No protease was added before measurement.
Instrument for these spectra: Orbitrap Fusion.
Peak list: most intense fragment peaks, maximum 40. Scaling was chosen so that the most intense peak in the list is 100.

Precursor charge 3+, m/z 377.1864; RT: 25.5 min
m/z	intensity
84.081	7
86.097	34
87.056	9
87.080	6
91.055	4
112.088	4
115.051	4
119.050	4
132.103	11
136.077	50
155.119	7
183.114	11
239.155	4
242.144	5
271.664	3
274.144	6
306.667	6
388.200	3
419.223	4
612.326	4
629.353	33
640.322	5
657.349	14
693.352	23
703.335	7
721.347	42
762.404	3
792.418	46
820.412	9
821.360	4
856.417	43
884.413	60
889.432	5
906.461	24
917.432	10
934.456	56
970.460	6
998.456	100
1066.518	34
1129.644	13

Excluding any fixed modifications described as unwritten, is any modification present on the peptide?
Yes, modified as follows: oxidation on M2.

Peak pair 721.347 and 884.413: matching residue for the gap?
The observed gap, 163.066, agrees with the residue mass of tyrosine (Y), 163.063.

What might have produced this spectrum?
RM[Oxidation]SRSSYNL
Confidence: almost certain, 98%

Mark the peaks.
132.103  y1+
274.144  b4++
721.347  b6+
884.413  b7+
998.456  b8+
657.349  b6-CH4SO+
703.335  b6-H2O+
820.412  b7-CH4SO+
934.456  b8-CH4SO+
693.352  a6+
856.417  a7+
970.460  a8+
86.097  imm L/I
87.056  imm N
112.088  imm R-NH3
136.077  imm Y